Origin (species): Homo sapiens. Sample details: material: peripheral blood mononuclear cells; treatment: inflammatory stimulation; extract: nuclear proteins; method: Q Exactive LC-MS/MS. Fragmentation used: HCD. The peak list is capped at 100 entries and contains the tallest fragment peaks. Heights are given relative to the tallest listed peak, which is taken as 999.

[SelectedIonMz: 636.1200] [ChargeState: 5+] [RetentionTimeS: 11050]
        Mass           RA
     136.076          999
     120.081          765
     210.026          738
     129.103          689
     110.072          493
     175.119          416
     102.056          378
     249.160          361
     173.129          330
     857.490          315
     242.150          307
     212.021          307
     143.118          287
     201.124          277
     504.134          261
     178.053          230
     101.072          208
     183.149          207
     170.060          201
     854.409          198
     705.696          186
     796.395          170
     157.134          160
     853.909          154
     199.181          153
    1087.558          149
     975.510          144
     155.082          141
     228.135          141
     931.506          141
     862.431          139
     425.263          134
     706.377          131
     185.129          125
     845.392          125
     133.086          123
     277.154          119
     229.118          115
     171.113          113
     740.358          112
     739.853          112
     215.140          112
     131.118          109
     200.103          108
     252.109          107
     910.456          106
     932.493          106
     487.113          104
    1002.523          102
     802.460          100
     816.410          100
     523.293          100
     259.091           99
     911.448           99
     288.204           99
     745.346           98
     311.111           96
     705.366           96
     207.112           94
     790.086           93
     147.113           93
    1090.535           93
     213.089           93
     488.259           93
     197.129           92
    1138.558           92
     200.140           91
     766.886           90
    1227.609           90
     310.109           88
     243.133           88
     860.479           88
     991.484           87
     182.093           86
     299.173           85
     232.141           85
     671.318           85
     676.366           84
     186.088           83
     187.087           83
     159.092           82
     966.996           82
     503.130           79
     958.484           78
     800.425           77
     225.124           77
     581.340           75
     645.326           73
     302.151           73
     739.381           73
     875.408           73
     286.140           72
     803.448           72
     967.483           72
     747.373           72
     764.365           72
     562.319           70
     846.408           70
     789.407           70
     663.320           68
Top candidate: IQMGSVEEAVQALIDLHNHDLGENHHLR selected as M+1, highly likely, 90%
PTMs: none
Formula: C135H215N43O44S
Share of listed intensity explained: 27%
Bonds covered: 18 of 27
Source protein: Polypyrimidine tract-binding protein 1 (PTBP1, P26599)
Annotated peaks: 101.07 (immonium Q) | 102.06 (immonium E) | 110.07 (immonium H) | 175.12 (y1) | 225.12 (b2-NH3) | 242.15 (b2) | 286.14 (int(DLG)) | 288.20 (y2) | 299.17 (int(AVQ)) | 425.26 (y3) | 488.26 (y8^2+) | 562.32 (y4) | 671.32 (y11^2+) | 676.37 (y5) | 739.85 (y12^2+) | 740.36 (y12^2+ M+1) | 745.35 (b7) | 796.40 (y13^2+) | 845.39 (y7-NH3) | 853.91 (y14^2+) | 854.41 (y14^2+ M+1) | 862.43 (y7) | 910.46 (y15^2+) | 958.48 (y8-NH3) | 967.00 (y16^2+) | 975.51 (y8) | 1002.52 (y17^2+) | 1090.54 (y9) | 1227.61 (y10)